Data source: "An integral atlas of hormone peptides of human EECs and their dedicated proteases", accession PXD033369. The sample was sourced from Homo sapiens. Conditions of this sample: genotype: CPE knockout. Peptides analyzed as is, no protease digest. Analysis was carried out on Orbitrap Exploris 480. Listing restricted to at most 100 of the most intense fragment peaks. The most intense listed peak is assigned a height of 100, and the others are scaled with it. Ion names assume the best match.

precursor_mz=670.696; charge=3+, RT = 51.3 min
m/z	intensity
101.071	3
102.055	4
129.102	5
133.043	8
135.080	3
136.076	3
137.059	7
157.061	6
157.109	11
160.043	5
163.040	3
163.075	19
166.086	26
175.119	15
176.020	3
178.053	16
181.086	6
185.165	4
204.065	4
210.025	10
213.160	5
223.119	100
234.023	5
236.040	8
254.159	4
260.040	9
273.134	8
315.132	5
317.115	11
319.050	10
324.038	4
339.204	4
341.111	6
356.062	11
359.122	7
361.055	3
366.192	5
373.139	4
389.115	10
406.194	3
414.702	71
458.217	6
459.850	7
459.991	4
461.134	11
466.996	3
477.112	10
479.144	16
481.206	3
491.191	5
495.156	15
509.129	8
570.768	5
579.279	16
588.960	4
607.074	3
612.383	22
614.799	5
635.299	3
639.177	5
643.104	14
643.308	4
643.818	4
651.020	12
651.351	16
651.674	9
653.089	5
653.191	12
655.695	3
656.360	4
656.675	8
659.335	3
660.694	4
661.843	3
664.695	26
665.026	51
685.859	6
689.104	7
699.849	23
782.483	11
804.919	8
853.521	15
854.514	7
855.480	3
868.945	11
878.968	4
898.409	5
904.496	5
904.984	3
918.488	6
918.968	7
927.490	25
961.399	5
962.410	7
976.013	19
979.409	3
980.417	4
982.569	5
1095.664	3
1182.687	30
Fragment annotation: y1 +R (175.119) | y5 (612.383) | y7 +GL (782.483) | y8 +A (853.521) | y9 +E (982.569) | y10 +L (1095.664) | y11 +S (1182.687) | y16^2 (878.968) | y17^2 +P (927.490) | b2 +RP (254.159) | b7^2 (414.702) | b8^2 +S (458.217) | b10^2 +LE (579.279) | b11^2 +A (614.799) | b12^2 +G (643.308) | b13^2 +L (699.849) | b15^2 +PL (804.919) | b16^2 +Q (868.945) | b17^2 +V (918.488) | y1-H2O (157.109) | y17-NH3^2 (918.968) | b7-NH3^2 (406.194) | b8-NH3 (898.409) | b10-NH3^2 (570.768) | precursor-H2O^3 (664.695) | precursor-NH3^3 (665.026) | internal PLQ (339.204) | immonium Q (101.071) | immonium E (102.055)
Match: RPSSREDSLEAGLPLQVR
Match confidence: 0.99
Elemental formula: C84H144N28O29
Intensity explained: 40%
Bonds covered: 12 of 17
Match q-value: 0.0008
Protein: Chromogranin-A (CHGA, P10645)
Protein's organism: Homo sapiens
Measured neutral mass: 2009.066 Da
Residues the ladder does not order: S3-D7, P14-L15